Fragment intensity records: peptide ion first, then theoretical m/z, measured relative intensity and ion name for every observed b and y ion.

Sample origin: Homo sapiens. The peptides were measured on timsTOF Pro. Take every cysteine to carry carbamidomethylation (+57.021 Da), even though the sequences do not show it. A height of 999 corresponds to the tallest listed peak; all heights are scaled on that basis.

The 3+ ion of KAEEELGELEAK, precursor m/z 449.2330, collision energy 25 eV
[
'218.1499' '368' <y2+>
'294.1372' '273' <b5++>
'323.6740' '341' <y6++>
'329.1819' '435' <b3+>
'347.1925' '230' <y3+>
'458.2245' '226' <b4+>
'460.2766' '908' <y4+>
'587.2672' '999' <b5+>
'589.3192' '142' <y5+>
'646.3406' '621' <y6+>
'700.3512' '307' <b6+>
'757.3727' '115' <b7+>
'759.4247' '371' <y7+>
'886.4153' '277' <b8+>
'999.4993' '118' <b9+>
]

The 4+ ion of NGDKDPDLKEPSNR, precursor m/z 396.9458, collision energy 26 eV
[
'237.1270' '523' <y4++>
'289.1619' '655' <y2+>
'365.6957' '999' <y6++>
'376.1939' '544' <y3+>
'415.1936' '407' <b4+>
'473.2467' '634' <y4+>
'602.2892' '496' <y5+>
'730.3842' '620' <y6+>
]

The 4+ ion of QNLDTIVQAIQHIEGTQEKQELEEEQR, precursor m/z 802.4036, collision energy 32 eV
[
'243.1088' '599' <b2+>
'303.1775' '461' <y2+>
'356.1928' '254' <b3+>
'432.2201' '569' <y3+>
'690.3053' '645' <y5+>
'802.3815' '807' <y13++>
'802.4255' '776' <b14++>
'803.3893' '669' <y6+>
'881.4601' '999' <b16++>
'923.4449' '577' <y15++>
'932.4319' '630' <y7+>
'1212.0935' '415' <y20++>
]

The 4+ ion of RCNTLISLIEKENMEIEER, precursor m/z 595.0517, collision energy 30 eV
[
'304.1616' '999' <y2+>
'317.1390' '550' <b2+>
'431.1820' '614' <b3+>
'433.2041' '294' <y3+>
'532.2296' '331' <b4+>
'546.2882' '438' <y4+>
'589.2795' '609' <y9++>
'645.3137' '737' <b5+>
'653.8008' '417' <y10++>
'675.3308' '353' <y5+>
'786.4141' '326' <b13++>
'810.4009' '545' <y13++>
'866.9429' '224' <y14++>
'920.4142' '417' <y7+>
'958.5139' '347' <b8+>
'1049.4568' '251' <y8+>
]